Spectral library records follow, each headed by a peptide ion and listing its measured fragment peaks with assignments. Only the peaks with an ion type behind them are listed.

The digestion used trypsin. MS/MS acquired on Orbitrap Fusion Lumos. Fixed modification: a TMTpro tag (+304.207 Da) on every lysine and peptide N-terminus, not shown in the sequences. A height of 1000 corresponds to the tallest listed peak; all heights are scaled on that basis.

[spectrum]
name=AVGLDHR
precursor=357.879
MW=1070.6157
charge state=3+
#M/Z  Int.  label
110.071  47  Imm-H
156.592  40  y2++
175.119  165  y1
214.106  30  y3++
253.093  39  internal DH
270.647  37  y4++
294.166  46  y2-H2O
295.151  40  y2-NH3
299.159  41  y5++
305.214  139  whole tag
312.177  819  y2
348.256  233  a1
376.251  1000  b1
409.193  22  y3-H2O
410.177  20  y3-NH3
423.198  15  internal GLDH
427.204  176  y3
447.324  30  a2
475.319  144  b2
532.340  359  b3
540.287  40  y4
579.299  26  y5-H2O
580.281  17  y5-NH3
597.309  255  y5
696.378  35  y6
Probability: 99%